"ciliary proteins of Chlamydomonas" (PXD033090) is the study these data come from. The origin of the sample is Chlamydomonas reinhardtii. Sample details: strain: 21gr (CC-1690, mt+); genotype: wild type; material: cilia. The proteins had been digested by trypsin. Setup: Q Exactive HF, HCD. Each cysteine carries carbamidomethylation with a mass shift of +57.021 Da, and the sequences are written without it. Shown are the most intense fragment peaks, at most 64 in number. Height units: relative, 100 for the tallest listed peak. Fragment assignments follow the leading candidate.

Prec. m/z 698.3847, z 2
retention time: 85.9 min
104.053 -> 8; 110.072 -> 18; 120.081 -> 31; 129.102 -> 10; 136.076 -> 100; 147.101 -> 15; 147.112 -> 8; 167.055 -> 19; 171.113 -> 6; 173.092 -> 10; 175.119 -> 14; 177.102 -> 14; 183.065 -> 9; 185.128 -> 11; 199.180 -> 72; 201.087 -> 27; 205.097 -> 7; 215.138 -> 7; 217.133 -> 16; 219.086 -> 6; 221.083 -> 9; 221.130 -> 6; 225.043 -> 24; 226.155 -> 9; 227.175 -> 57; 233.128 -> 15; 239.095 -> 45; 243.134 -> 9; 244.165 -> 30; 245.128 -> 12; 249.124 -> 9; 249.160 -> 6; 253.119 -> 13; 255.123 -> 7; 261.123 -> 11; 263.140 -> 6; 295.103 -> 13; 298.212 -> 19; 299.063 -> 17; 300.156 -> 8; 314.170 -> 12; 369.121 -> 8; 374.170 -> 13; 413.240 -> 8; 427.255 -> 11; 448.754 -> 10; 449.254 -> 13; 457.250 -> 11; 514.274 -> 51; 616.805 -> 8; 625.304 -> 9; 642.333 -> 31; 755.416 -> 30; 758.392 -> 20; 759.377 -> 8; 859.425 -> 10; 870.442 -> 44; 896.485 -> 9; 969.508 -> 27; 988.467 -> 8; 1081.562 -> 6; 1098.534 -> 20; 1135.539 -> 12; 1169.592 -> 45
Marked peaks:
- y1 +R, 175.119
- y4 +PGQ, 457.250
- y5 +G, 514.274
- y6 +Q, 642.333
- y7 +L, 755.416
- y8 +D, 870.442
- y9 +V, 969.508
- y11 +AE, 1169.592
- b2 +LL, 227.175
- b3 +A, 298.212
- b4 +E, 427.255
- y6-NH3, 625.304
- a2, 199.180
- internal-AEV, 300.156
- internal-LAE, 314.170
- internal-LAEV, 413.240
Possible sequences: {"LLAEVDLQGPGQR": "firm"}
Modified residues: none; Elemental formula: C60H102N18O20; Theoretical neutral mass: 1394.7518 Da; Mass error: +2.2 ppm; Intensity explained: 39%; Bond coverage: 9 of 12; Species: Chlamydomonas reinhardtii; Neutral mass: 1394.755 Da